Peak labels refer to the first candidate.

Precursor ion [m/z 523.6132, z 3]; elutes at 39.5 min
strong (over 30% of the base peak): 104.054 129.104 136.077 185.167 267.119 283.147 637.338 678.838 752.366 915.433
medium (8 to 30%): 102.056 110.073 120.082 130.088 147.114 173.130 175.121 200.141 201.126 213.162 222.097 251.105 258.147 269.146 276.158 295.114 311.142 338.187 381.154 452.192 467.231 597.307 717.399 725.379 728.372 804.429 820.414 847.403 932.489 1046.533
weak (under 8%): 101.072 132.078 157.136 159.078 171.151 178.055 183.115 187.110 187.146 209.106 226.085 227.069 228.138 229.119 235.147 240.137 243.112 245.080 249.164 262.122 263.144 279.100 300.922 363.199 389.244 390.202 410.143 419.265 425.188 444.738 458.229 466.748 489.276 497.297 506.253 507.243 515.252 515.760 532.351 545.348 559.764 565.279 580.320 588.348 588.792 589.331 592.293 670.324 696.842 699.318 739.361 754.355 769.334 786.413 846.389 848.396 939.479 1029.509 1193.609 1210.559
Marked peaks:
101.072	Q immonium
102.056	E immonium
120.082	F immonium
129.104	y1-18
130.088	y1-17
136.077	Y immonium
147.114	y1
185.167	a2
213.162	b2
235.147	internal VY-28
243.112	internal NQ
258.147	y2-18
262.122	internal FN
263.144	internal VY
276.158	y2
283.147	internal YF-28
311.142	internal YF
389.244	y3
425.188	internal YFN
466.748	y8^2
515.252	y9-17^2
545.348	y4
588.792	y10-17^2
597.307	y10^2
637.338	b5
670.324	y11-17^2
678.838	y11^2
717.399	y6
728.372	y12^2
786.413	y7-18
804.429	y7
932.489	y8
1029.509	y9-17
1046.533	y9
1193.609	y10
Ranking:
1) LVYFNQSGDRIEK (prob. 99%)
Modifications: none
Error: +11.7 ppm
Matched intensity: 51%
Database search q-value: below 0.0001
Precursor neutral mass: 1567.818 Da
Likely interfering peptide: DQHALEDYDDYHVVNEK (4+), giving b3 381.154, y3 390.202, b4 452.192, b5 565.279

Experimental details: Conditions of this sample: material: bacterial cells; medium: meat simulation medium; time: exponential growth phase. The peptides result from digestion with trypsin. Measured on Q Exactive HF-X (HCD).